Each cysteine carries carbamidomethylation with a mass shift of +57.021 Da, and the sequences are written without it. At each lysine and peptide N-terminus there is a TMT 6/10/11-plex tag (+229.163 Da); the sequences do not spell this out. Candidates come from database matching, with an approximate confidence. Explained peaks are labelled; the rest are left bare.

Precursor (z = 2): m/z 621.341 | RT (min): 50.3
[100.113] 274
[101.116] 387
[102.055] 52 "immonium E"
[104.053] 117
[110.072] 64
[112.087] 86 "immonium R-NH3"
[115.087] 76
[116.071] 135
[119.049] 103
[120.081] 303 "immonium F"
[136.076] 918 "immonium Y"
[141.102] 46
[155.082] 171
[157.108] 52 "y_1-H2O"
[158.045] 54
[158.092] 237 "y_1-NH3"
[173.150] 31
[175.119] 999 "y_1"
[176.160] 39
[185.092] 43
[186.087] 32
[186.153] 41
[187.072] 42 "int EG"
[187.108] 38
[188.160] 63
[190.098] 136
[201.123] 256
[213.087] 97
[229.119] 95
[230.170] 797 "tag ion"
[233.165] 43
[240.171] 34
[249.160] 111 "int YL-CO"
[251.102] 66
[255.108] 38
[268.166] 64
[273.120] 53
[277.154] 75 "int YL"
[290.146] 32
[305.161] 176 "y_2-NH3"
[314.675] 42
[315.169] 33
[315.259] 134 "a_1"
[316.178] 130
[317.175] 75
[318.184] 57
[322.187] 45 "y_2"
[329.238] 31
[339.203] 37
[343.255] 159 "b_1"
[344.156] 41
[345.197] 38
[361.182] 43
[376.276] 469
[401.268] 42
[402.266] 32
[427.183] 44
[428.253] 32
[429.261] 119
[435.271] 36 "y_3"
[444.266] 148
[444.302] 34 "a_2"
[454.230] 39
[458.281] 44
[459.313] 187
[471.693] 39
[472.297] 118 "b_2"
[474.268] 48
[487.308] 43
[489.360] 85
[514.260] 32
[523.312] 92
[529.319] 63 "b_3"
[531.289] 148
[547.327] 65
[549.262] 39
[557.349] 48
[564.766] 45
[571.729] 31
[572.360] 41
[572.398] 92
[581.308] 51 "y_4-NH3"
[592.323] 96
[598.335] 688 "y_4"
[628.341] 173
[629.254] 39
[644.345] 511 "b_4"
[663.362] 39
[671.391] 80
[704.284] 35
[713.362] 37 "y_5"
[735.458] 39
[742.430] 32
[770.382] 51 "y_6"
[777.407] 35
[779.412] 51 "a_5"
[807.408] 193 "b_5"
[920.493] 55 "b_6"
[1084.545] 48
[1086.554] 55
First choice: LEGN(deam)YLFR
ID confidence: 99%
Mods: deamidation on N4
Elemental formula: C55[13C]4H89N12[15N]O16
Explained intensity: 51%
Backbone bonds with an ion: 7 of 7
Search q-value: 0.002
Source protein: Leucine-rich repeat-containing protein 20 (Lrrc20, Q8CI70)

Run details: Organism: Mus musculus. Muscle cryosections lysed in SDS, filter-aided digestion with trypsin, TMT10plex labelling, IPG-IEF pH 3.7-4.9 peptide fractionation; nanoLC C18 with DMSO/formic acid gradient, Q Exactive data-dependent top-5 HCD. Sample details: strain: C57BL/6 background; material: tibialis anterior muscle; health: mixed: healthy and Duchenne muscular dystrophy models; time: 80 weeks of age; multiplexed genotypes: wild type, mdx, mdx52 (3 mice each); fraction: IEF fraction 21. Proteolytic enzyme: trypsin. The instrument in this experiment was Q Exactive; ions were fragmented by HCD.